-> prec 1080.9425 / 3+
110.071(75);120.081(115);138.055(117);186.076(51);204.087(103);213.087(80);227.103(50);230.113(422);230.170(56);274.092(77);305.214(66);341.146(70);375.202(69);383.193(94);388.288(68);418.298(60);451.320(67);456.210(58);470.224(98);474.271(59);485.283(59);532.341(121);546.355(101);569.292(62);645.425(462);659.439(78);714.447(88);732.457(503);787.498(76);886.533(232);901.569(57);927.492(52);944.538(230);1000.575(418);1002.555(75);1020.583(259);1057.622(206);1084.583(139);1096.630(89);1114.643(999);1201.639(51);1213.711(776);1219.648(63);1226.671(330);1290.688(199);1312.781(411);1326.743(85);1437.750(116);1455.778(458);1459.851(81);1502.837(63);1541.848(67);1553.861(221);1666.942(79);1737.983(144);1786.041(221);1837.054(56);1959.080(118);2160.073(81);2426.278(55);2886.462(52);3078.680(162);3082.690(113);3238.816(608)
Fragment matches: 120.081 Imm-F, 213.087 y2-NH3, 227.103 internal PE, 230.113 y2, 305.214 intact tag, 341.146 y3-H2O, 375.202 internal FLN, 383.193 internal PDLG, 456.210 y4, 474.271 internal VFLN, 532.341 b2, 645.425 b3, 714.447 b4-H2O, 732.457 b4, 886.533 internal PENLK[TMTpro], 944.538 b6, 1000.575 internal PENLK[TMTpro]N, 1002.555 y6, 1057.622 b7, 1096.630 b8-H2O, 1114.643 b8, 1213.711 b9, 1312.781 b10, 1455.778 y10, 1459.851 b11, 1786.041 b14
Interpretation: [TMTpro]-NLISPDLGVVFLNVPENLK[TMTpro]NPEPN, probability 98%
PTMs: a TMTpro tag on the N-terminus and a TMTpro tag on K19 | Precursor mass error: +0.2 ppm | Matched intensity: 60% | Taxon: Rattus norvegicus | Specificity: one end was not made by the enzyme | Order not shown by the fragments: N1-L2, P5-D6, L12-V14, P15-L18, K19-N20, P21-E22, P23-N24

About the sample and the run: The sample under study is from Rattus norvegicus. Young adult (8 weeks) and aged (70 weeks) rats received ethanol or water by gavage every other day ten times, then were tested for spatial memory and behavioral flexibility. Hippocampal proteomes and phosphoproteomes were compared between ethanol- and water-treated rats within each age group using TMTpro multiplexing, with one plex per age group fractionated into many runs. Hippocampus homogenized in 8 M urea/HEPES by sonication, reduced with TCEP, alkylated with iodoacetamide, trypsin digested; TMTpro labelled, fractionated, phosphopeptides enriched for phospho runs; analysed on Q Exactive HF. The sample: material: hippocampus; time: aged (70 weeks old at start); tmt mix: ethanol gavage and water gavage rats; fraction: 12. Proteins were subjected to digestion with trypsin. The experiment used Q Exactive HF as its mass spectrometer.